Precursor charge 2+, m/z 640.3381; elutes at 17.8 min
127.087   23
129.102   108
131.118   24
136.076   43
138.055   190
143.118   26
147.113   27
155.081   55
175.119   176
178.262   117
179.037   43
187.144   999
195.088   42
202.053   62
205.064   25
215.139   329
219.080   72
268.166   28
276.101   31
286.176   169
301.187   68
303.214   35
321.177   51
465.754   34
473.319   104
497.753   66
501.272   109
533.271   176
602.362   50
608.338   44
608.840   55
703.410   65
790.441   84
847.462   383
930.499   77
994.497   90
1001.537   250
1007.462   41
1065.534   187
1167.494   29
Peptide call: TIAM(ox)GSTEGLKR [secure, 99%]
Mods: oxidation on M4
Calculated monoisotopic mass: 1278.6602 Da
Error: +1.1 ppm
Explained intensity: 79%
Cleavages seen: 9 of 11
Measured neutral mass: 1278.662 Da
Peaks accounted for: 175.119 (y(1)); 303.214 (y(2)); 473.319 (y(4)); 602.362 (y(5)); 703.410 (y(6)); 790.441 (y(7)); 847.462 (y(8)); 994.497 (y(9)); 497.753 (y(9)^2); 1065.534 (y(10)); 533.271 (y(10)^2); 215.139 (b(2)); 286.176 (b(3)); 930.499 (y(9)-CH4SO); 465.754 (y(9)-CH4SO^2); 1001.537 (y(10)-CH4SO); 501.272 (y(10)-CH4SO^2); 268.166 (b(3)-H2O); 187.144 (a(2)); 608.338 (p-CH4SO^2); 205.064 (internal M(ox)G); 219.080 (internal AM(ox)); 276.101 (internal AM(ox)G); 608.840 (p-CH4SO^2 isotope)

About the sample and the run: Proteolytic enzyme: trypsin. Instrument: Orbitrap Fusion Lumos, HCD.